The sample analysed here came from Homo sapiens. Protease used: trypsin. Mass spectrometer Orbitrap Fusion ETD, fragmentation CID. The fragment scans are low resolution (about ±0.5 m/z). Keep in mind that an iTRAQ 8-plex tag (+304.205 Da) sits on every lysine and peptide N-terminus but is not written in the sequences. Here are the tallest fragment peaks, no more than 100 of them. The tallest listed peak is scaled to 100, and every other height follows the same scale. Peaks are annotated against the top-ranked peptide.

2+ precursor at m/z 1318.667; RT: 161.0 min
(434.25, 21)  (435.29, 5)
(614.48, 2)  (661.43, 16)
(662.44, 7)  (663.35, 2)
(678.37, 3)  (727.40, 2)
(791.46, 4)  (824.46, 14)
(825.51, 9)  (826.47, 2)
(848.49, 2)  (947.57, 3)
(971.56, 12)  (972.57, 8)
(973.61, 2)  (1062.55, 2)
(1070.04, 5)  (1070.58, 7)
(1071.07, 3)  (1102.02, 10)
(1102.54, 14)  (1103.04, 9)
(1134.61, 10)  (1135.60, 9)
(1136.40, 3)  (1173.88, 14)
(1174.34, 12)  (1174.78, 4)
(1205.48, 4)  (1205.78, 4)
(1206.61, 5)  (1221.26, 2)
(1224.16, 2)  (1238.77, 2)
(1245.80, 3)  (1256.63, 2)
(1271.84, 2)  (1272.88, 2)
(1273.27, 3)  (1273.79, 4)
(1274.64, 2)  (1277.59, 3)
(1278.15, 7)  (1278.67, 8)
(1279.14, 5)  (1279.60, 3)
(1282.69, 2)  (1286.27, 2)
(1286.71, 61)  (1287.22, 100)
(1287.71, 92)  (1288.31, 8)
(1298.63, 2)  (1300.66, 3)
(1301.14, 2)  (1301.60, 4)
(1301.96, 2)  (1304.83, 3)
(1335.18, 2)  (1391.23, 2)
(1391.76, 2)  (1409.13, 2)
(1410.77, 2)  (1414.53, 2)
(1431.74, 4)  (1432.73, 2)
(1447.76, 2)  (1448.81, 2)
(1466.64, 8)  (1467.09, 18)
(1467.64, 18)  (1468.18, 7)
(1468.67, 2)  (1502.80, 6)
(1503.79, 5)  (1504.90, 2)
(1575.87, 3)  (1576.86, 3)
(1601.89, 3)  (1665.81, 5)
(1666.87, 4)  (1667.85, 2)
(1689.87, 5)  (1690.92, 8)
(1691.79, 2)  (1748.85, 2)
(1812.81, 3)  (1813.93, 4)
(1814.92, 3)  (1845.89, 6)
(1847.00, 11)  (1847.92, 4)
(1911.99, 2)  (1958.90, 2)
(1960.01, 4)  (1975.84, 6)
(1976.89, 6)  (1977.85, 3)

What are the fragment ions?
435.29 [y3 +LFR]; 661.43 [y5 +PE]; 824.46 [y6 +Y]; 971.56 [y7 +F]; 1134.61 [y8 +Y]; 1205.78 [y9 +A]; 1447.76 [y11 +EL]; 1575.87 [y12 +Q]; 1689.87 [y13 +N]; 1845.89 [y15 +GV]; 1102.54 [y18++ +PM[Oxidation]I]; 434.25 [b1 +E]; 678.37 [b3 +PM[Oxidation]]; 791.46 [b4 +I]; 848.49 [b5 +G]; 947.57 [b6 +V]; 1431.74 [b10]; 1502.80 [b11 +A]; 1665.81 [b12 +Y]; 1812.81 [b13 +F]; 662.44 [y5 isotope]; 825.51 [y6 isotope]; 972.57 [y7 isotope]; 1135.60 [y8 isotope]; 1432.73 [b10 isotope]; 1448.81 [y11 isotope]; 1503.79 [b11 isotope]; 1576.86 [y12 isotope]; 1666.87 [b12 isotope]; 1813.93 [b13 isotope]

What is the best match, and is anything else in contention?
EPM[Oxidation]IGVNQELAYFYPELFR
Match confidence: 0.99
Not ruled out: n/a

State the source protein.
Alpha-S1-casein (CSN1S1, P02662, Bos taurus), residues 148 to 166.

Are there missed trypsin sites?
Missed sites: 0.